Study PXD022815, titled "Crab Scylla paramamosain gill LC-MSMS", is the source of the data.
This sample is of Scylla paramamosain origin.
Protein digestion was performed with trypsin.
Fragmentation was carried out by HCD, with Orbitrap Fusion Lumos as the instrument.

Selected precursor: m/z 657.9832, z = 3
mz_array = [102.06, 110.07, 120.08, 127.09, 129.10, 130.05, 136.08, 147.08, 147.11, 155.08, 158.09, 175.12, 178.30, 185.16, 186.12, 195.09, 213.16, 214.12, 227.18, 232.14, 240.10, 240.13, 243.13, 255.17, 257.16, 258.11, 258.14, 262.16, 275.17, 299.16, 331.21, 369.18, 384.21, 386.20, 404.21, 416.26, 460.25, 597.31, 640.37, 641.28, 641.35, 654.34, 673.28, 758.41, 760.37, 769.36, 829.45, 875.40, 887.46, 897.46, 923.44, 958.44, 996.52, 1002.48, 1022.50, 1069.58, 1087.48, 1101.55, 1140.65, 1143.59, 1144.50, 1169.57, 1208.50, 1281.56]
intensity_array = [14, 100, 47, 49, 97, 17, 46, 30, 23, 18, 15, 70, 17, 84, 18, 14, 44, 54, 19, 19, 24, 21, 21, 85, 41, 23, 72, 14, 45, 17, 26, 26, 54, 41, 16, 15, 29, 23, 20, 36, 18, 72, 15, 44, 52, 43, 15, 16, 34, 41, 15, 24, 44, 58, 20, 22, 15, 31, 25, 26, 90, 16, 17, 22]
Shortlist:
- VLLGPFHGEM(ox)DYHEVGR - confident
Modifications: oxidation on M10 | Error: -1.6 ppm | Share of listed intensity explained: 37% | Bonds covered: 10 of 16 | Protein: Anion exchange protein (O3P69_008263, A0AAW0T0P0) | Organism: Scylla paramamosain | Measured neutral mass: 1970.928 Da | Peptide ends: one end was not made by the enzyme | Stretches of unproven order: V1-L2, L3-F6, G8-M10
Peak labels: 175.12 -> y1 +R, 232.14 -> y2 +G, 331.21 -> y3 +V, 460.25 -> y4 +E, 597.31 -> y5 +H, 299.16 -> y5++, 760.37 -> y6 +Y, 875.40 -> y7 +D, 1208.50 -> y10 +GEM(ox), 673.28 -> y11++ +H, 213.16 -> b2 +VL, 158.09 -> y1-NH3, 958.44 -> y8-CH4SO, 1087.48 -> y9-CH4SO, 1144.50 -> y10-CH4SO, 1281.56 -> y11-CH4SO, 641.28 -> y11-CH4SO++, 185.16 -> a2, 102.06 -> immonium E, 110.07 -> immonium H, 120.08 -> immonium F, 136.08 -> immonium Y